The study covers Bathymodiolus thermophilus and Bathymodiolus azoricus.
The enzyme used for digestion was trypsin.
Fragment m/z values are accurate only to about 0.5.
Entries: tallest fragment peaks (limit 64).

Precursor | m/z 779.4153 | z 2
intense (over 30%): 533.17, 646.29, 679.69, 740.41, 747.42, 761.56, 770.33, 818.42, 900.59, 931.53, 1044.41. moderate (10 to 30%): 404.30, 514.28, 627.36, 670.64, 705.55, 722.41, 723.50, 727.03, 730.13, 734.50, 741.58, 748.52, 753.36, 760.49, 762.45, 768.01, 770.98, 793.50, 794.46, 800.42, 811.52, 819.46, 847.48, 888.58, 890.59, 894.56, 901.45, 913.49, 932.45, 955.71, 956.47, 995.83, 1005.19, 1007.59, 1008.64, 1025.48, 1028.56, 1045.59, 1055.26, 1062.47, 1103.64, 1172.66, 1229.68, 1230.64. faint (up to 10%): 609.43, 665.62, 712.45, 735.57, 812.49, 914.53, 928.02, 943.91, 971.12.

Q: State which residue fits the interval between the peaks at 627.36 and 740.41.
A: Gap: 113.05 | Match: leucine or isoleucine (L/I) | Residue mass: 113.08

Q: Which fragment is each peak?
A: 818.42 is y7, 747.42 is y6, 770.33 is p-18^2, 931.53 is y8, 1044.41 is y9, 646.29 is y5, 679.69 is y12^2, 533.17 is y4, 740.41 is b7, 819.46 is y7 isotope, 1229.68 is y11, 514.28 is b5, 932.45 is y8 isotope, 811.52 is b8, 894.56 is b9-18, 722.41 is b7-18, 1045.59 is y9 isotope, 627.36 is b6, 1007.59 is b10-18, 404.30 is y3, 748.52 is y6 isotope, 1230.64 is y11 isotope, 794.46 is b8-17, 741.58 is b7 isotope, 1172.66 is y10, 800.42 is y7-18, 730.13 is y13^2, 913.49 is y8-18, 793.50 is b8-18, 609.43 is b6-18, 812.49 is b8 isotope

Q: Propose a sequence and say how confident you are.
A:
- VTQGQLLATLENDR: 99%

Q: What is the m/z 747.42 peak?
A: Assignment for m/z 747.42: y6, i.e. the last 6 residues (TLENDR), charge 1+.

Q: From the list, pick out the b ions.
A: b5, b6, b7 and b8.

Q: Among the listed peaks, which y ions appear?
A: y3, y4, y5, y6, y7, y8, y9, y10, y11, y12 and y13.